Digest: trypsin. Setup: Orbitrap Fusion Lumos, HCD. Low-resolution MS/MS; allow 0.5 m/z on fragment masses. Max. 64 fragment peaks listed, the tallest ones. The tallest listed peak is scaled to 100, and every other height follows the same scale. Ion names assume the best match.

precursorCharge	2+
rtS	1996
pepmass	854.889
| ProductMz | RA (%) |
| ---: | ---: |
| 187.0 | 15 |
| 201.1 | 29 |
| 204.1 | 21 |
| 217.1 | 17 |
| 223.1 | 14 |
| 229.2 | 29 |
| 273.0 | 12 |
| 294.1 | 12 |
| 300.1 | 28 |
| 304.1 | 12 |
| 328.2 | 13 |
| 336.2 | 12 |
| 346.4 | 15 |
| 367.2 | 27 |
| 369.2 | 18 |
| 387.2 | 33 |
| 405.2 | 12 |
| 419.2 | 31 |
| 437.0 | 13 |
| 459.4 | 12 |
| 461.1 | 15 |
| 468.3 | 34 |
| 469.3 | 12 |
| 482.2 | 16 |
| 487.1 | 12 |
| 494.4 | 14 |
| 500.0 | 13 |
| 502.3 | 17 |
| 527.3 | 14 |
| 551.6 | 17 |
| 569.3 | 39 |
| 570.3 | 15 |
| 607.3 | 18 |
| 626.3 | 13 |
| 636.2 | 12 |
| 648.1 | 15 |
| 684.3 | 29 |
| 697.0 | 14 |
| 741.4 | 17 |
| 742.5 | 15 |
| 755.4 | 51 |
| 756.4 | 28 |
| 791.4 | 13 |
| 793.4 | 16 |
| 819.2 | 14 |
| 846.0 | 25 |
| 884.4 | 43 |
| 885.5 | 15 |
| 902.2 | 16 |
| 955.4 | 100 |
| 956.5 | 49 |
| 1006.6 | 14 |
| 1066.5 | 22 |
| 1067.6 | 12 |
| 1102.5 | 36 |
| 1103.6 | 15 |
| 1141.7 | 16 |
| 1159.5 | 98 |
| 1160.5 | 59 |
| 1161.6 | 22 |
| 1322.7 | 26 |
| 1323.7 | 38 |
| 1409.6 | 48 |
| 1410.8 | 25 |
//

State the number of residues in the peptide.
The peptide has 16 residues.

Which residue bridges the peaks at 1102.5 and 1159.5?
The observed gap, 57.0, agrees with the residue mass of glycine (G), 57.0.

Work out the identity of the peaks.
m/z 204.1: y2 +GK
m/z 367.2: y3 +Y
m/z 468.3: y4 +T
m/z 569.3: y5 +T
m/z 684.3: y6 +D
m/z 755.4: y7 +A
m/z 884.4: y8 +E
m/z 955.4: y9 +A
m/z 1102.5: y10 +F
m/z 1159.5: y11 +G
m/z 1322.7: y12 +Y
m/z 1409.6: y13 +S
m/z 187.0: b2 +AD
m/z 300.1: b3 +I
m/z 387.2: b4 +S
m/z 607.3: b6 +YG
m/z 369.2: b4-H2O
m/z 846.0: prec-H2O^2
m/z 469.3: y4 13C
m/z 570.3: y5 13C
m/z 756.4: y7 13C
m/z 885.5: y8 13C
m/z 956.5: y9 13C
m/z 1103.6: y10 13C
m/z 1160.5: y11 13C
m/z 1410.8: y13 13C

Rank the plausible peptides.
ADISYGFAEADTTYGK
How sure: 0.99

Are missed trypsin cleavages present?
No.